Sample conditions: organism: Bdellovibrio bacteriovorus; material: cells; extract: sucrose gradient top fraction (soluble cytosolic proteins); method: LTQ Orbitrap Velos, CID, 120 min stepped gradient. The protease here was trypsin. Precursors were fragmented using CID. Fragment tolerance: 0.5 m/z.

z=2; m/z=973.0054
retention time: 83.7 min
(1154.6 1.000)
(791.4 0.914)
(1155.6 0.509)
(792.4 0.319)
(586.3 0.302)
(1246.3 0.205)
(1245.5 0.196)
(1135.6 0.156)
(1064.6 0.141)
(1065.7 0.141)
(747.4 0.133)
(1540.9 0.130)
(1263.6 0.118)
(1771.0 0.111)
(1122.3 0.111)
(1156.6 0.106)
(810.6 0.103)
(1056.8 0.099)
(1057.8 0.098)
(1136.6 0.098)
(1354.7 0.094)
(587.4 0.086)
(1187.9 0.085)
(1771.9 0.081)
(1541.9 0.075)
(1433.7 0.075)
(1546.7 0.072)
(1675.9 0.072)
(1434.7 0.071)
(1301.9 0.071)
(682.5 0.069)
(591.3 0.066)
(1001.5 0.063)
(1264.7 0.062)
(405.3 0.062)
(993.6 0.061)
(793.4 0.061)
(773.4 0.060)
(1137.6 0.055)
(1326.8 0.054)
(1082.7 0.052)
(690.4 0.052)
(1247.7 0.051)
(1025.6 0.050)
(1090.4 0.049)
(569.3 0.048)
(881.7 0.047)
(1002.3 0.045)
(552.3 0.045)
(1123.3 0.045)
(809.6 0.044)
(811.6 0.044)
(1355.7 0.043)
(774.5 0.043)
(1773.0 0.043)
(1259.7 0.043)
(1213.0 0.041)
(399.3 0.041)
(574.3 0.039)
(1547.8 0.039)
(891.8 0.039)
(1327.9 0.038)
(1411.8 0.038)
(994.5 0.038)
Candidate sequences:
1. LRELGIQAASDTVGETER (secure, 99%)
Modified residues: none
Matched intensity: 68%
Cleavages seen: 14 of 17
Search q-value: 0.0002
Order not shown by the fragments: L1-R2, S10-D11, T16-E17
Marked peaks:
b11+ 1154.6
y7+ 791.4
b11+ M+1 1155.6
y7+ M+1 792.4
y11+ 1135.6
y10+ 1064.6
b15+ 1540.9
y12+ 1263.6
b17+ 1771.0
b7+ 810.6
y11+ M+1 1136.6
b13+ 1354.7
b17+ M+1 1771.9
b15+ M+1 1541.9
y14+ 1433.7
y15+ 1546.7
y16+ 1675.9
y14+ M+1 1434.7
b6+ 682.5
y5+ 591.3
y12+ M+1 1264.7
y3+ 405.3
y9+ 993.6
y7-H2O+ 773.4
a13+ 1326.8
y6+ 690.4
b5+ 569.3
b8+ 881.7
b5-NH3+ 552.3
b7+ M+1 811.6
b13+ M+1 1355.7
b3+ 399.3
y5-NH3+ 574.3
y15+ M+1 1547.8
b14+ 1411.8
y9+ M+1 994.5